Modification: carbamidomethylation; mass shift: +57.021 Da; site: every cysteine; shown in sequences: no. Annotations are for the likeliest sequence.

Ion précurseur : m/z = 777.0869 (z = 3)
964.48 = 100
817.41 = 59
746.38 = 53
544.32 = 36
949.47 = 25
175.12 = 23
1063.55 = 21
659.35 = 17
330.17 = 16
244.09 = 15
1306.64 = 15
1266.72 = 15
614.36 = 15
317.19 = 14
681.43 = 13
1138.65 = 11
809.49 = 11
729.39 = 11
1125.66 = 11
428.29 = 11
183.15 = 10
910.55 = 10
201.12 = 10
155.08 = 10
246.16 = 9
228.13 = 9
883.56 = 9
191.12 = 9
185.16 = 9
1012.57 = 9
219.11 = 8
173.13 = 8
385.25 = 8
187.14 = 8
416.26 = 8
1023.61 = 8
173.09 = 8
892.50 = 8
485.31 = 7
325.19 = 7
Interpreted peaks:
155.08 internal GP
173.13 internal VT-CO
175.12 y_1
191.12 internal FA-CO
201.12 internal VT
219.11 internal FA
228.13 internal VQ
244.09 internal DQ
246.16 y_2
317.19 y_3
325.19 internal PVQ
330.17 internal TID
416.26 y_4
428.29 b_4
485.31 b_5
544.32 y_5
659.35 y_6
681.43 b_7
746.38 y_7
809.49 b_8
817.41 y_8
910.55 b_9
964.48 y_9
1023.61 b_10
1063.55 y_10
1138.65 b_11
1266.72 b_12
1306.64 y_12
Leading candidate: KVTVGPVQTIDQVFASDQVAAR, very high, 99%
Chemical formula: C102H169N29O33
Calculated monoisotopic mass: 2328.2438 Da
Explained intensity: 80%
Backbone bonds with an ion: 17 of 21
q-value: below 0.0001
From protein: CAIB/BAIF family protein (SPO2886, Q5LPG2)
Protein positions: 324-345
Species: Ruegeria pomeroyi
Measured neutral mass: 2328.239 Da

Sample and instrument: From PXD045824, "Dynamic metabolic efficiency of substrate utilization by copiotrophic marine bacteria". Species listed for the study: Alteromonas macleodii and Ruegeria pomeroyi DSS-3. The sample: strain: DSS-3; material: cells; medium: acetate. The enzyme used for digestion was trypsin. Measurements were performed with Orbitrap Fusion as the instrument.